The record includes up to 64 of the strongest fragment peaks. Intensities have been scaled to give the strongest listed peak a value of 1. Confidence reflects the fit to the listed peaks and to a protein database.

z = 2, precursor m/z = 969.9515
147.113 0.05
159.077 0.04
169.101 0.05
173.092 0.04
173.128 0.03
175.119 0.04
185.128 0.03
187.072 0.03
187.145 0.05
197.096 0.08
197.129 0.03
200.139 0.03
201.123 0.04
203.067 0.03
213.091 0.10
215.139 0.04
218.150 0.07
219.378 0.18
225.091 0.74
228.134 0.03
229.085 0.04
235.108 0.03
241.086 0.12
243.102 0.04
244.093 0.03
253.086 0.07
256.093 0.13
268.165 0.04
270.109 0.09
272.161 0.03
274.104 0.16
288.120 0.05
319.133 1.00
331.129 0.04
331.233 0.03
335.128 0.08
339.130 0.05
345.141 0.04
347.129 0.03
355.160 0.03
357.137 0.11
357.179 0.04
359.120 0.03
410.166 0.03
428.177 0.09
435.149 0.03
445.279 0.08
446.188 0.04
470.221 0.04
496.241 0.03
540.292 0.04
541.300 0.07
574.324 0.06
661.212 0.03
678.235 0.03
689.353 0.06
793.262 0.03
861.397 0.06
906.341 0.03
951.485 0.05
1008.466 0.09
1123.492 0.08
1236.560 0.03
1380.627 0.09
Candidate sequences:
* ASDATLGSIDFGDDENIAK | 99%
Precursor mass error: +1.6 ppm
Matched intensity: 30%
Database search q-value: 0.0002
Protein match: Metal resistance protein YCF1 (YCF1, P39109)
Residues: 907-925
Interpreted peaks: 147.113 is y1; 218.150 is y2; 331.233 is y3; 445.279 is y4; 574.324 is y5; 689.353 is y6; 861.397 is y8; 1008.466 is y9; 1123.492 is y10; 1380.627 is y13; 159.077 is b2; 274.104 is b3; 345.141 is b4; 446.188 is b5; 200.139 is y2-18; 201.123 is y2-17; 256.093 is b3-18; 428.177 is b5-18; 270.109 is DAT-18 internal; 272.161 is TLG internal; 288.120 is DAT internal; 357.179 is ENI internal; 359.120 is DEN internal; 435.149 is DFGD internal

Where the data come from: Sample source (organism): Saccharomyces cerevisiae. The protease here was trypsin. MS/MS on Q Exactive HF, fragmentation by HCD.